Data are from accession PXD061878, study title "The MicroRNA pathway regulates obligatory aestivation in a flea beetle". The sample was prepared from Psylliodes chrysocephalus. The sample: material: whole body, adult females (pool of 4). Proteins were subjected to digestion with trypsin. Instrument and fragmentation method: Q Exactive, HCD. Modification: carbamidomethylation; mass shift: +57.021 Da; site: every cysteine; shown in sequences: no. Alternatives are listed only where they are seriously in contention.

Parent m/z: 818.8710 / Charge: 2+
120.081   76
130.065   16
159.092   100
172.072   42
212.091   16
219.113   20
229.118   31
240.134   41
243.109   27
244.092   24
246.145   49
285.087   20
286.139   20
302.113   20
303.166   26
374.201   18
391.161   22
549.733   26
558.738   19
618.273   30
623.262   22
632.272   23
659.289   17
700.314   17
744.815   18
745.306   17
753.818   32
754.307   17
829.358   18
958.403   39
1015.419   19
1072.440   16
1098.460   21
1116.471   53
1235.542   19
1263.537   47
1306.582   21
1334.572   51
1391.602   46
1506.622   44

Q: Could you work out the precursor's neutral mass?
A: The value is 1635.727 Da, the product of (m/z − 1.00728) and 2.

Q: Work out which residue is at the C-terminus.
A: Leucine or isoleucine, L/I.

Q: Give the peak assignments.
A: 246.145 (y2), 303.166 (y3), 374.201 (y4), 302.113 (b2), 700.314 (b5), 829.358 (b6), 958.403 (b7), 1015.419 (b8), 1116.471 (b9), 558.738 (b9²⁺), 1263.537 (b10), 632.272 (b10²⁺), 1334.572 (b11), 1391.602 (b12), 229.118 (y2-NH3), 286.139 (y3-NH3), 1098.460 (b9-H2O), 549.733 (b9-H2O²⁺), 623.262 (b10-H2O²⁺), 744.815 (b13-NH3²⁺), 1235.542 (a10), 1306.582 (a11), 172.072 (int GN), 219.113 (int FA), 243.109 (int NQ), 120.081 (imm F), 159.092 (imm W)

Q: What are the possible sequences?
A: WDNQREEGTFAGNI
Probability: 99%
Not ruled out: none found

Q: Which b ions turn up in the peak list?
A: b2, b5, b6, b7, b8, b9, b10, b11 and b12.

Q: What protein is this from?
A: Cytochrome c oxidase subunit (PSYICH_LOCUS486, A0A9P0G7T2), residues 67 to 80.

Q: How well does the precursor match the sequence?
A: We calculate m/z 818.8712, so the error is -0.2 ppm.

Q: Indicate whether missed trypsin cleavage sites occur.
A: Cleavage did not occur after R5; the total is 1.